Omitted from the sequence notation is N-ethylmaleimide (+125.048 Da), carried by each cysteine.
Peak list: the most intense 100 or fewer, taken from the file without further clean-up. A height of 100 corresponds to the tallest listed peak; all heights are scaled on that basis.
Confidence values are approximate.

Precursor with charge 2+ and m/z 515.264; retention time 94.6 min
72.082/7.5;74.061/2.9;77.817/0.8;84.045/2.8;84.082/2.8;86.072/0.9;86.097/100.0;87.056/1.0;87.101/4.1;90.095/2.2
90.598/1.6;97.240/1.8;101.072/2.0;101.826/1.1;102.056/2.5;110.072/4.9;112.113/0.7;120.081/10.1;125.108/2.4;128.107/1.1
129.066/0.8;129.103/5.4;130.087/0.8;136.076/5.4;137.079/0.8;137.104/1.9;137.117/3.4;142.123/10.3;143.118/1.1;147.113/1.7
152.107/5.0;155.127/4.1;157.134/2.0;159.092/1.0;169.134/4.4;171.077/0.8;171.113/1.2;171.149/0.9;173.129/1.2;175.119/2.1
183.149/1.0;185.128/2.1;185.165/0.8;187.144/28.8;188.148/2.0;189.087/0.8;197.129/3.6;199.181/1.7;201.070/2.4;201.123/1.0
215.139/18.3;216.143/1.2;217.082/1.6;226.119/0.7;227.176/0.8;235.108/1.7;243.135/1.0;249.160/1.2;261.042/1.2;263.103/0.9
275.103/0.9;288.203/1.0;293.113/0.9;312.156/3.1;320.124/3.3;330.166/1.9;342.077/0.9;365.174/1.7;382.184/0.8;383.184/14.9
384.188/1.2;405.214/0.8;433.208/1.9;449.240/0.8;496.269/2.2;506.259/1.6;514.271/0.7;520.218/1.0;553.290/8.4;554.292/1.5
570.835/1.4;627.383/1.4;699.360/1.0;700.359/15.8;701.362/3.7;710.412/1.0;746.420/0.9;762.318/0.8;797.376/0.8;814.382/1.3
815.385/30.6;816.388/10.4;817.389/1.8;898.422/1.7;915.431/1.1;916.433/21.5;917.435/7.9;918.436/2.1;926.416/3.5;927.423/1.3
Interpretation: LTDFGLCK[+8.0142] 99%
Modifications: a heavy SILAC label on K8; Chemical formula: C40[13C]6H72N8[15N]2O14S; Monoisotopic mass: 1028.5092 Da; Bonds covered: 7 of 7; Protein: Ribosomal protein S6 kinase (S6k, P91656); Species: Drosophila melanogaster; Observed mass: 1028.513 Da; Residues whose order the peaks leave open: none
Explained peaks: 86.097 imm. L/I, 815.385 y6, 187.144 a2, 916.433 y7, 215.139 b2, 700.359 y5, 383.184 y2, 816.388 y6 iso1, 120.081 imm. F, 553.290 y4, 917.435 y7 iso1, 155.127 y1, 87.101 imm. L/I iso1, 701.362 y5 iso1, 197.129 b2-H2O, 137.117 y1-H2O, 320.124 DFG internal, 312.156 b3-H2O, 74.061 imm. T, 496.269 y3, 918.436 y7 iso2, 188.148 a2 iso1, 330.166 b3, 433.208 DFGL internal, 817.389 y6 iso2, 898.422 y7-H2O, 365.174 y2-H2O, 235.108 DF-CO internal, 217.082 TD internal, 506.259 p-H2O++, 554.292 y4 iso1, 384.188 y2 iso1, 216.143 b2 iso1, 171.113 GL internal, 143.118 GL-CO internal, 263.103 DF internal, 797.376 y6-H2O, 189.087 TD-CO internal

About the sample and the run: Sample species: Drosophila melanogaster. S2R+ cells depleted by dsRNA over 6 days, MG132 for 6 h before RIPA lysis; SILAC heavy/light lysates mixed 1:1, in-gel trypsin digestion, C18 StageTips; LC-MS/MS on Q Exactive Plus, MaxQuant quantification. Sample details: strain: S2R+; material: cells; silac mix: Hakai knockdown (heavy) vs lacZ control knockdown (light), forward. Digestion was done with trypsin. Instrument: Q Exactive Plus, HCD.